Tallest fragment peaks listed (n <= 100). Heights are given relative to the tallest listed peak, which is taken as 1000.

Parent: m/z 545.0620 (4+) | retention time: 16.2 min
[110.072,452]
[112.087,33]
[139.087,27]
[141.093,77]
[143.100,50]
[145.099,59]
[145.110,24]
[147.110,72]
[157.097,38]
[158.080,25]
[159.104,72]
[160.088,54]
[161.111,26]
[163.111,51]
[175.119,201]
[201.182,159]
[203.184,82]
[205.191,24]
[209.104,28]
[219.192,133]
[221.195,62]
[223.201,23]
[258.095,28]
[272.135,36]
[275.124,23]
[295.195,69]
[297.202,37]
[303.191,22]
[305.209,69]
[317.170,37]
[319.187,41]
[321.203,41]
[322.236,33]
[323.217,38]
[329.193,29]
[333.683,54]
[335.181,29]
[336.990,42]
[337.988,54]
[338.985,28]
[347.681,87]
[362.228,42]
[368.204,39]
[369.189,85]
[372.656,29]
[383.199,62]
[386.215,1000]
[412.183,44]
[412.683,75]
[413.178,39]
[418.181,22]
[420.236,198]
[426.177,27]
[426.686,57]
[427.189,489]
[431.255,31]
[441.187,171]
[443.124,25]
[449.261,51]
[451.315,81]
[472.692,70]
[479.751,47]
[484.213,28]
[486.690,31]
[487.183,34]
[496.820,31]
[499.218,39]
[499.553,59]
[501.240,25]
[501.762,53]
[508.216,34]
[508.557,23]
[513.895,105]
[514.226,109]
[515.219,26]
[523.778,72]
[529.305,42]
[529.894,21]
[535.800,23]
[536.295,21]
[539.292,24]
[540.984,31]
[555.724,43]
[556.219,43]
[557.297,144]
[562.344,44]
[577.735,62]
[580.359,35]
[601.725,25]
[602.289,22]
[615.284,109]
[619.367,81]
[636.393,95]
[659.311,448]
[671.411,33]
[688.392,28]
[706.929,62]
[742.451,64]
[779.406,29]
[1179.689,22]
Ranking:
1) [+304.2054]-DHHAATEVK[+304.2054]EK[+304.2054] (0.99)
Modifications: an iTRAQ 8-plex tag on the N-terminus, an iTRAQ 8-plex tag on K9 and an iTRAQ 8-plex tag on K11; Chemical formula: C74[13C]21H157N26[15N]3O28; Bond coverage: 7 of 10; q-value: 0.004; Source protein: Spectrin alpha chain (C7M84_018870, A0A3R7LUE4); Protein's organism: Penaeus vannamei; Precursor neutral mass: 2176.219 Da; Order not shown by the fragments: T6-K9
Ion assignments: 110.072: imm(H) | 305.209: tag ion | 347.681: b3^2+ | 383.199: b4^2+ | 420.236: b1 | 451.315: y1 | 529.305: a2 | 539.292: b2-H2O | 540.984: y9^3+ | 557.297: b2 | 562.344: y2-H2O | 580.359: y2 | 671.411: y6^2+ | 706.929: y7^2+ | 742.451: y8^2+

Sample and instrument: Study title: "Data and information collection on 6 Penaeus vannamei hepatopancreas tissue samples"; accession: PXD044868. Sample origin: Penaeus vannamei. Recorded for this sample: material: hepatopancreas; treatment: white spot syndrome virus infection; time: 12 h post infection. Protease used: trypsin. Acquired on Q Exactive HF.